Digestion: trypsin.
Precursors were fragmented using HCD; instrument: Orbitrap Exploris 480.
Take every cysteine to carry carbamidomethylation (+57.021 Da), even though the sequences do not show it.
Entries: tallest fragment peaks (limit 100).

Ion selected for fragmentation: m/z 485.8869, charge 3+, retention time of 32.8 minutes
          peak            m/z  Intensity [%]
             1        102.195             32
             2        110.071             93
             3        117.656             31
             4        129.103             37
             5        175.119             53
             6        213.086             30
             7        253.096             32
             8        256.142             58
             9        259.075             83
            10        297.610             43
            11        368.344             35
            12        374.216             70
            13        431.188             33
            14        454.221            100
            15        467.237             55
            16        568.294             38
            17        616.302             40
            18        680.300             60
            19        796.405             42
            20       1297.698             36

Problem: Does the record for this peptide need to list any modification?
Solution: Yes. To report: oxidation on M2 and oxidation on M4.

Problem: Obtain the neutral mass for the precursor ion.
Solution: First m/z − 1.00728, then × 3: 1454.639 Da.

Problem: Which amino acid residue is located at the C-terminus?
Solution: Arginine (R)

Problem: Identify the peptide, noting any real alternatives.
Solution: EM(ox)VM(ox)HDLGHAQR (high)

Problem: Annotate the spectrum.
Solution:
110.07	immonium H
175.12	y1
213.09	b2-CH4SO
253.10	int(HD)
256.14	y4 2+
259.08	b2-H2O
374.22	y3
467.24	y8 2+
568.29	y5
796.41	y7

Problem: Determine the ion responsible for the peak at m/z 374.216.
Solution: m/z 374.216 corresponds to y3, i.e. the last 3 residues (AQR), charge 1+.

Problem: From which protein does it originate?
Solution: GDP-mannose 4,6-dehydratase (gmd, Q7WYQ5, Rhizobium johnstonii), residues 345 to 356.

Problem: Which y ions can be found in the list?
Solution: y1, y3, y4, y5, y7 and y8.